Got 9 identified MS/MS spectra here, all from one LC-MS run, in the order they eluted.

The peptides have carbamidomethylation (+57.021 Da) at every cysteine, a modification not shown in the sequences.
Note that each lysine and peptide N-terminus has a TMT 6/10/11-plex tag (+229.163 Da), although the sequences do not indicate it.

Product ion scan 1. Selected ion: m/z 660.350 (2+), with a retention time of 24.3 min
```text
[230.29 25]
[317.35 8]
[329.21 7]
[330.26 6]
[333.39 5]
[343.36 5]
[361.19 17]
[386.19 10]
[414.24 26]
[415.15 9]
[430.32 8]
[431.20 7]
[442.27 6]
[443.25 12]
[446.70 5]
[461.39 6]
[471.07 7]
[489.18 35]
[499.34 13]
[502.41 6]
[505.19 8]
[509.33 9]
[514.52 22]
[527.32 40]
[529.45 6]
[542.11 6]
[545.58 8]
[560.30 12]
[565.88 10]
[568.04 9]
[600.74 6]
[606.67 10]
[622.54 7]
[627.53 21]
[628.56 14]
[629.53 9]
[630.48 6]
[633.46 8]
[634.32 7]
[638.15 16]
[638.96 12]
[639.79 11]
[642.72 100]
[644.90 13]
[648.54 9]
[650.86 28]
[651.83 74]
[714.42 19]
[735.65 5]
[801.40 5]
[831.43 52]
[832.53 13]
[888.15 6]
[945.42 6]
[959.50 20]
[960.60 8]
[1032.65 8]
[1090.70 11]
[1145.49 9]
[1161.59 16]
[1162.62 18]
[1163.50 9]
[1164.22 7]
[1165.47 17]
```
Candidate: MQPQSSGSLR - secure
Matched peaks: {"361.19": "b1", "414.24": "y4-H2O", "415.15": "y4-H2O isotope", "461.39": "a2", "489.18": "b2", "651.83": "prec-H2O²⁺", "714.42": "b4", "801.40": "b5", "831.43": "y8", "832.53": "y8 isotope", "945.42": "b7", "959.50": "y9", "960.60": "y9 isotope", "1145.49": "b9"}

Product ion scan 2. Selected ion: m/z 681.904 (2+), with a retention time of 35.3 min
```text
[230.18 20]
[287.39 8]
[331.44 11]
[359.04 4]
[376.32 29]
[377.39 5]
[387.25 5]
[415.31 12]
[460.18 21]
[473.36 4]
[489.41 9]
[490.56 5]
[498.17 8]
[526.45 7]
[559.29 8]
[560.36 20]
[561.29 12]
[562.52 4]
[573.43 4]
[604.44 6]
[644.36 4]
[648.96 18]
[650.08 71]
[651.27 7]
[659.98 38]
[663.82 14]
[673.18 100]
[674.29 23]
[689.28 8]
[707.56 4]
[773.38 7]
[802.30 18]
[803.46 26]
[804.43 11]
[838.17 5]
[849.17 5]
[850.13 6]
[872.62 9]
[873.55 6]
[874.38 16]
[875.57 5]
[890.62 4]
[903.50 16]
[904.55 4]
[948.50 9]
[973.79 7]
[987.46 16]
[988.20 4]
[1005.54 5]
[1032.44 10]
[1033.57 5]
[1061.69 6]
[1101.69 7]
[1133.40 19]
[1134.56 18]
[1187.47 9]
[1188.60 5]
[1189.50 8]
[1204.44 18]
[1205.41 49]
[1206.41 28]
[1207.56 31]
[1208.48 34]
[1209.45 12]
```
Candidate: TETQNALK - secure
Matched peaks: {"376.32": "y1", "377.39": "y1 isotope", "460.18": "b2", "489.41": "y2", "560.36": "y3", "561.29": "b3", "673.18": "prec-H2O²⁺", "689.28": "b4", "803.46": "b5", "804.43": "b5 isotope", "874.38": "b6", "875.57": "b6 isotope", "903.50": "y6", "904.55": "y6 isotope", "987.46": "b7", "1032.44": "y7", "1033.57": "y7 isotope"}

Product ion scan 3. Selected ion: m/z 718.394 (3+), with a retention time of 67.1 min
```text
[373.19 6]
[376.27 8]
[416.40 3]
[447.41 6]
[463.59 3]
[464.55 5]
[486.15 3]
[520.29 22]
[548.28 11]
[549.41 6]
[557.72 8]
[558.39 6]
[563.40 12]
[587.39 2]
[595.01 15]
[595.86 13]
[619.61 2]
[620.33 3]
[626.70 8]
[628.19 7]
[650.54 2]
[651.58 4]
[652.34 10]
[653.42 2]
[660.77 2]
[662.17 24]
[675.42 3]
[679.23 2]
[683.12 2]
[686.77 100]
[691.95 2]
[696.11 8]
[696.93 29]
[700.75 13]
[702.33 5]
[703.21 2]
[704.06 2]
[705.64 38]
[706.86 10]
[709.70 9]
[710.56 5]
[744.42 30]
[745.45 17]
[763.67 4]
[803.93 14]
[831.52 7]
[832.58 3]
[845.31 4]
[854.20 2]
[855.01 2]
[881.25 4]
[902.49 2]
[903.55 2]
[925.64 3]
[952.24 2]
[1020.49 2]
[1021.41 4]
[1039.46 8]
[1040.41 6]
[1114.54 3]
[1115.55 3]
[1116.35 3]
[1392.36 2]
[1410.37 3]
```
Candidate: SHSSPSLNPDASPVTAK - secure
Matched peaks: {"376.27": "y1", "520.29": "b8²⁺", "548.28": "y3", "557.72": "y9²⁺", "626.70": "b10²⁺", "628.19": "b4", "662.17": "b11²⁺ or y11-H2O²⁺", "705.64": "b12²⁺", "744.42": "y5", "745.45": "y5 isotope", "831.52": "y6", "832.58": "y6 isotope", "902.49": "y7", "1039.46": "b8", "1040.41": "b8 isotope", "1114.54": "y9"}

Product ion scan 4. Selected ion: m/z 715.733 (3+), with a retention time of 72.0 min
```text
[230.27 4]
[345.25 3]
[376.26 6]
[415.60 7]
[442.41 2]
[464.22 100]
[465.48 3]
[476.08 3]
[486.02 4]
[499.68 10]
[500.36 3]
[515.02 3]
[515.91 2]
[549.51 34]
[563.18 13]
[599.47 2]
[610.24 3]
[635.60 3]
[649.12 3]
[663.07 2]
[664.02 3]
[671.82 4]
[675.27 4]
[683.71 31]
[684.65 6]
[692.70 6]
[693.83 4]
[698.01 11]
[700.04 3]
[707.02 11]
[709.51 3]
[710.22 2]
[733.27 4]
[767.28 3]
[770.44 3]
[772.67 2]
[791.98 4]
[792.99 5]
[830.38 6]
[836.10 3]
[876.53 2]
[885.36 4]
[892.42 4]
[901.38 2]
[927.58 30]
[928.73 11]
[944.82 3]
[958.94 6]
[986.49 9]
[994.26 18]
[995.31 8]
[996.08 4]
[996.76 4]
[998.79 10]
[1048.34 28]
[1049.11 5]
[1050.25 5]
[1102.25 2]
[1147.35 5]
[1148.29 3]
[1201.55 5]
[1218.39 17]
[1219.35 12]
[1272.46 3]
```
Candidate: DMSPSEGDVAPPKK - secure
Matched peaks: {"345.25": "b1", "376.26": "y1", "464.22": "y4²⁺", "476.08": "b2", "499.68": "y5²⁺", "549.51": "y6²⁺", "563.18": "b3", "635.60": "y8²⁺", "698.01": "b12-H2O²⁺", "700.04": "y9²⁺", "707.02": "b12²⁺", "791.98": "y11²⁺", "830.38": "y3", "885.36": "b13²⁺", "927.58": "y4", "928.73": "y4 isotope", "998.79": "y5", "1048.34": "b8", "1147.35": "b9", "1148.29": "b9 isotope", "1218.39": "b10", "1219.35": "b10 isotope"}

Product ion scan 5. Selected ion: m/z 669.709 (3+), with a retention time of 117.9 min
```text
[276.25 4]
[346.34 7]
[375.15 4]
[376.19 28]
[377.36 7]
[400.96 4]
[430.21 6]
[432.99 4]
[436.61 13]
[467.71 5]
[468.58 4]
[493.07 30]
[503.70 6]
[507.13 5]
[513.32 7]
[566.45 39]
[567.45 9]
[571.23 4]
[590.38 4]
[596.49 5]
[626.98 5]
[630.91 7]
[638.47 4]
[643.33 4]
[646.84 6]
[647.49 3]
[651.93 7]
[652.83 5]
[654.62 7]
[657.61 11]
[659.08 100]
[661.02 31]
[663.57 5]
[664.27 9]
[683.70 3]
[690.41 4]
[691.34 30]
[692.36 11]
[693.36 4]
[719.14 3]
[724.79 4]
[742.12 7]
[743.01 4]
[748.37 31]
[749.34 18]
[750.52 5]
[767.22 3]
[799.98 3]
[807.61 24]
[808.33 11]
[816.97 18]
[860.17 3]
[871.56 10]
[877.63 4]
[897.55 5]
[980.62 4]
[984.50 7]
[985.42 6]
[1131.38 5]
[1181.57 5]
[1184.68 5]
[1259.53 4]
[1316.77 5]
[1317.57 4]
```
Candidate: NVTGQAALFQGPSMK - secure
Matched peaks: {"376.19": "y1", "377.36": "y1 isotope", "436.61": "b7²⁺", "493.07": "b8²⁺", "566.45": "b9²⁺", "659.08": "b11²⁺", "691.34": "y4", "692.36": "y4 isotope", "748.37": "y5", "749.34": "y5 isotope", "807.61": "b14-H2O²⁺", "871.56": "b7", "984.50": "b8", "1316.77": "b11", "1317.57": "b11 isotope"}

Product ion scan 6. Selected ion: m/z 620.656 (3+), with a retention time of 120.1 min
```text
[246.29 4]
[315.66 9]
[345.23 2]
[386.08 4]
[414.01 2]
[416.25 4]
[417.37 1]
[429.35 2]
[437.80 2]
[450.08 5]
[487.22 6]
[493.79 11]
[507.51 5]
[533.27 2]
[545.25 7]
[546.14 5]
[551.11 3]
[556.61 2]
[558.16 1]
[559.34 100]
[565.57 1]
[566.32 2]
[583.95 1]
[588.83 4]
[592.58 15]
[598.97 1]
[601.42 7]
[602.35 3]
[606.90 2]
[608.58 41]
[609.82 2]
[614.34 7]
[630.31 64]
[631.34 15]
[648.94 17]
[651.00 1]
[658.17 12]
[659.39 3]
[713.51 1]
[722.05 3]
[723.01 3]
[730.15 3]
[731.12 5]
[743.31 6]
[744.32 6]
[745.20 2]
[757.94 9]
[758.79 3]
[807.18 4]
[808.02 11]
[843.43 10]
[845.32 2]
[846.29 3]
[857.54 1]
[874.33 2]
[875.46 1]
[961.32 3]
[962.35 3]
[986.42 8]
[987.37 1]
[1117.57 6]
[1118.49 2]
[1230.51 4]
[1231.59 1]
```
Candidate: GVTPDSAEMLPPNFR - secure
Matched peaks: {"315.66": "y5²⁺", "386.08": "b2", "437.80": "y7²⁺", "487.22": "b3", "493.79": "b8²⁺", "559.34": "b9²⁺", "566.32": "b4-H2O", "606.90": "b10-H2O²⁺", "630.31": "y5", "631.34": "y5 isotope", "743.31": "y6", "843.43": "b14²⁺", "986.42": "b8", "987.37": "b8 isotope", "1117.57": "b9", "1118.49": "b9 isotope", "1230.51": "b10", "1231.59": "b10 isotope"}

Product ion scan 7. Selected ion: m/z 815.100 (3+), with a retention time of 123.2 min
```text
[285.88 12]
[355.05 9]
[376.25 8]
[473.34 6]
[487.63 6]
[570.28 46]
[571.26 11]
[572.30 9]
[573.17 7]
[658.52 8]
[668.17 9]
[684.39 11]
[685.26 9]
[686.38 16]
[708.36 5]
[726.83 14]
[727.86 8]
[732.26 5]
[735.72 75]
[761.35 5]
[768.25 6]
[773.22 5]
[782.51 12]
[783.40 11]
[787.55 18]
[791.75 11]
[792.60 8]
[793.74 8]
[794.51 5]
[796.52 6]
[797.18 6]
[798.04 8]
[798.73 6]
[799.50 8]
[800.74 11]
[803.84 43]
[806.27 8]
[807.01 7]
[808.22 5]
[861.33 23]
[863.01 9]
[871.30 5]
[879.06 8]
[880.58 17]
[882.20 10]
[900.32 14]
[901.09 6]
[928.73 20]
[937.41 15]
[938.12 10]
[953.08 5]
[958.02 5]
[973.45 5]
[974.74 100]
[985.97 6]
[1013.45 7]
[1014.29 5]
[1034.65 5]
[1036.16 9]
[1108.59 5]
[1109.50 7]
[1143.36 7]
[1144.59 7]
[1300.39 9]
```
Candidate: ETTSNVLPNDPFNTNPPK - probable
Matched peaks: {"285.88": "y3²⁺", "376.25": "y1", "473.34": "y2", "570.28": "y3", "571.26": "y3 isotope", "684.39": "y4", "735.72": "y11²⁺", "791.75": "y12²⁺", "861.33": "b6", "880.58": "b14²⁺", "937.41": "b15²⁺", "974.74": "b7", "985.97": "b16²⁺", "1300.39": "b10"}

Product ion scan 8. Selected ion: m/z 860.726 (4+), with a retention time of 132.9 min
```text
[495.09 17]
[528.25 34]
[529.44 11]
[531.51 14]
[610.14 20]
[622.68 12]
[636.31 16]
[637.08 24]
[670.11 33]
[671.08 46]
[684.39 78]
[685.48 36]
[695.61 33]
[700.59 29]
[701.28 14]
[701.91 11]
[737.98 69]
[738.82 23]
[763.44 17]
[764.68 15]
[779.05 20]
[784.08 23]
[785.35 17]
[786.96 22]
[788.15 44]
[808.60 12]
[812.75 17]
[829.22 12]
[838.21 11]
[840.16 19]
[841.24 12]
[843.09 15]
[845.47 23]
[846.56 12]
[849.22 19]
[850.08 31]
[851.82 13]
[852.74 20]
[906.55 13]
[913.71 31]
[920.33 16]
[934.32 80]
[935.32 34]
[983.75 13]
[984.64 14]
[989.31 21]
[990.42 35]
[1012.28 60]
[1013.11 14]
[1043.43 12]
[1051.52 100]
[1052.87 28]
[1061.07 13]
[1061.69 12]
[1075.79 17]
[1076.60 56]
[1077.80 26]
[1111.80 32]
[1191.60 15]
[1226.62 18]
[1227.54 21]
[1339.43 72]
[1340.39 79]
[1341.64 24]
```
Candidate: DILITQM(+15.99)GTAQGVGLKPGPVPEPGAEPHR - probable
Matched peaks: {"684.39": "b4", "685.48": "b4 isotope", "763.44": "y7", "785.35": "b5", "849.22": "y14²⁺", "934.32": "y16²⁺", "983.75": "y17²⁺", "989.31": "y9", "1012.28": "y18²⁺", "1043.43": "b7-NH3", "1051.52": "b16²⁺", "1111.80": "y20²⁺", "1226.62": "b20²⁺", "1339.43": "b22²⁺ or y13"}

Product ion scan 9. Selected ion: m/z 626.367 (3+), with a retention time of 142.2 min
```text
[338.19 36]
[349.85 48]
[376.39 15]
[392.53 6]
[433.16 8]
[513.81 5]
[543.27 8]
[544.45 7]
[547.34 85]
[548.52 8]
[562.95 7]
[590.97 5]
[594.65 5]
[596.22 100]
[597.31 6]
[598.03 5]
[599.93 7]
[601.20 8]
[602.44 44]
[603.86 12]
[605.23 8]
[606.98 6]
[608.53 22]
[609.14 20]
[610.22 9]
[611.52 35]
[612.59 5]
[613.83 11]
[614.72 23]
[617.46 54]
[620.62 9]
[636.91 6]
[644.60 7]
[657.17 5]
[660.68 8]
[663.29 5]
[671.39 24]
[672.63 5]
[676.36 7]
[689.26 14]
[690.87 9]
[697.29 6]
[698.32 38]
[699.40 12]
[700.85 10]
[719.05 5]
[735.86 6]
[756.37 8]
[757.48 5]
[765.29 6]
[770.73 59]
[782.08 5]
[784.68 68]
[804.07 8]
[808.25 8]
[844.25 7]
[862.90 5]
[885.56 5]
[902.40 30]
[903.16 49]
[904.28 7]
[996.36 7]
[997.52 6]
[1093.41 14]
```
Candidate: SQLILPPPIHVDYR - secure
Matched peaks: {"338.19": "y2", "547.34": "y9²⁺", "603.86": "y10²⁺", "620.62": "prec-H2O³⁺", "671.39": "b4", "689.26": "y5", "770.73": "b12²⁺", "1093.41": "y9"}

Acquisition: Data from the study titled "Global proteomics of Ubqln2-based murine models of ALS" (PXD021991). The study's record names Homo sapiens and Mus musculus. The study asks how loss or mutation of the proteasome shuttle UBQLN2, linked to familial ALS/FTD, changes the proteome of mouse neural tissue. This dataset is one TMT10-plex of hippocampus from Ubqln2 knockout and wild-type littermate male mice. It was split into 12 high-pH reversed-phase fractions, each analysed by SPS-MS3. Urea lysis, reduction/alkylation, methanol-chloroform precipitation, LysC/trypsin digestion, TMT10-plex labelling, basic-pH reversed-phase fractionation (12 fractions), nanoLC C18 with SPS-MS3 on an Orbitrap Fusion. Conditions of this sample: material: hippocampus; tmt channels: Ubqln2 knockout and wild type littermates mixed; method: TMT10-plex SPS-MS3, Orbitrap Fusion; fraction: 3. Digestion of the proteins employed trypsin. These are CID spectra. Low-resolution MS/MS; allow 0.5 m/z on fragment masses.